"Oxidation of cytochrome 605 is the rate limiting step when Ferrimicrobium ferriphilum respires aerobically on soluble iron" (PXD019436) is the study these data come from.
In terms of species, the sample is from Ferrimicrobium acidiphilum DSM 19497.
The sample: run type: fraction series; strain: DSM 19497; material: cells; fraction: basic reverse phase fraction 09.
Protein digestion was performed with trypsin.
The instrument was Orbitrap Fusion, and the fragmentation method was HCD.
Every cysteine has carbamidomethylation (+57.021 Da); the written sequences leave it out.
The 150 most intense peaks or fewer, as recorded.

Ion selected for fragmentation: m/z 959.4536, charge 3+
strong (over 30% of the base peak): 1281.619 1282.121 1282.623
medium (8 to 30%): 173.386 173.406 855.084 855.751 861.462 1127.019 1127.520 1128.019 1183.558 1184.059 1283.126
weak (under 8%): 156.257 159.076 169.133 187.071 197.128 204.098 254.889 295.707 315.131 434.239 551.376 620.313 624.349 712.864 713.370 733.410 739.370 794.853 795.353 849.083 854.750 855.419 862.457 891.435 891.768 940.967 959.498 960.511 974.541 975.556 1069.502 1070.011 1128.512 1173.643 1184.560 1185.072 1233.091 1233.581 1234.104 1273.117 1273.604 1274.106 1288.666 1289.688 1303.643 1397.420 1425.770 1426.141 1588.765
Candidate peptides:
1. DAQPVIDEEQYYHDAQLGALWTASR (99%)
Modifications: none
Molecular formula: C127H186N34O43
Calculated mass: 2875.3413 Da
Precursor error: -0.8 ppm
Matched intensity: 80%
Bond coverage: 14 of 24
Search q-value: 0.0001
Protein: Cytochrome aa3 subunit 3 (FEAC_24980, A0A0D8FRA8)
Location: 9-33
Measured neutral mass: 2875.339 Da
Cleavage: one end was not made by the enzyme
Labelled peaks:
* 434.239 = y4
* 620.313 = y5
* 733.410 = y6
* 861.462 = y8
* 974.541 = y9
* 1173.643 = y11
* 1288.666 = y12
* 713.370 = y13^2+
* 1069.502 = y18^2+
* 1127.019 = y19^2+
* 1183.558 = y20^2+
* 1233.091 = y21^2+
* 1281.619 = y22^2+
* 854.750 = y22^3+
* 187.071 = b2
* 315.131 = b3
* 739.370 = b7
* 794.853 = b13^2+
* 1273.117 = y22-NH3^2+
* 159.076 = a2
* 795.353 = b13^2+ iso1
* 855.084 = y22^3+ iso1
* 855.419 = y22^3+ iso2
* 855.751 = y22^3+ iso3
* 1070.011 = y18^2+ iso1
* 1127.520 = y19^2+ iso1
* 1128.019 = y19^2+ iso2
* 1128.512 = y19^2+ iso3
* 1184.059 = y20^2+ iso1
* 1184.560 = y20^2+ iso2
* 1185.072 = y20^2+ iso3
* 1282.121 = y22^2+ iso1
* 1282.623 = y22^2+ iso2
* 1283.126 = y22^2+ iso3